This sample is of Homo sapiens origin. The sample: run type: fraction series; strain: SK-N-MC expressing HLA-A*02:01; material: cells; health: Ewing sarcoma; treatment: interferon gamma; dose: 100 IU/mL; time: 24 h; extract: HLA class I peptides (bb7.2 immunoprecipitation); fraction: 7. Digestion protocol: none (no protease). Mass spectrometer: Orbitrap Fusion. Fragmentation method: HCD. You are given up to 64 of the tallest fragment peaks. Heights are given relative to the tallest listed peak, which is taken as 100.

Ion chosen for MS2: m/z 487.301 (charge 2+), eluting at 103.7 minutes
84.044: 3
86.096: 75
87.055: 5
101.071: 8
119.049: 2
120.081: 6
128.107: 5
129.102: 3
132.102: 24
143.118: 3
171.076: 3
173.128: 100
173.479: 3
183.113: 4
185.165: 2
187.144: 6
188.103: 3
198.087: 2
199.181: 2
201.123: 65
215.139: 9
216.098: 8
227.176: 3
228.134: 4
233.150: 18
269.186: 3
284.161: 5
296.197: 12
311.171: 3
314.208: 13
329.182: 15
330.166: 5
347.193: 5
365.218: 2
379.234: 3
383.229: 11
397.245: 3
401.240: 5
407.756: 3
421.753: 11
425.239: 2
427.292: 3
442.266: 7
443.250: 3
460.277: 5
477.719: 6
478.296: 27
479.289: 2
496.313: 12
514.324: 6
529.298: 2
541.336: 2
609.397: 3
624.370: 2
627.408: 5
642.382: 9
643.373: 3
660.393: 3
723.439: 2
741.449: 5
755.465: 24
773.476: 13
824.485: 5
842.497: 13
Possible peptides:
* TVISILNTI (99%)
Matched intensity: 85%; Bond coverage: 7 of 8; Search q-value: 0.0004
Marked peaks:
84.044: 3 (?)
86.096: 75 (imm L/I)
87.055: 5 (imm N)
101.071: 8 (?)
119.049: 2 (?)
120.081: 6 (?)
128.107: 5 (?)
129.102: 3 (?)
132.102: 24 (y1)
143.118: 3 (?)
171.076: 3 (?)
173.128: 100 (a2)
173.479: 3 (?)
183.113: 4 (b2-H2O)
185.165: 2 (?)
187.144: 6 (?)
188.103: 3 (internal-NT-CO)
198.087: 2 (internal-NT-H2O)
199.181: 2 (internal-IL-CO)
201.123: 65 (b2)
215.139: 9 (y2-H2O)
216.098: 8 (internal-NT)
227.176: 3 (internal-IL)
228.134: 4 (internal-LN)
233.150: 18 (y2)
269.186: 3 (?)
284.161: 5 (?)
296.197: 12 (b3-H2O)
311.171: 3 (?)
314.208: 13 (b3)
329.182: 15 (y3-H2O)
330.166: 5 (y3-NH3)
347.193: 5 (y3)
365.218: 2 (?)
379.234: 3 (?)
383.229: 11 (b4-H2O)
397.245: 3 (?)
401.240: 5 (b4)
407.756: 3 (?)
421.753: 11 (?)
425.239: 2 (?)
427.292: 3 (internal-ISIL)
442.266: 7 (y4-H2O)
443.250: 3 (y4-NH3)
460.277: 5 (y4)
477.719: 6 (?)
478.296: 27 (parent-H2O²⁺)
479.289: 2 (?)
496.313: 12 (b5-H2O)
514.324: 6 (b5)
529.298: 2 (?)
541.336: 2 (?)
609.397: 3 (b6-H2O)
624.370: 2 (?)
627.408: 5 (b6)
642.382: 9 (y6-H2O)
643.373: 3 (y6-NH3)
660.393: 3 (y6)
723.439: 2 (b7-H2O)
741.449: 5 (b7)
755.465: 24 (y7-H2O)
773.476: 13 (y7)
824.485: 5 (b8-H2O)
842.497: 13 (b8)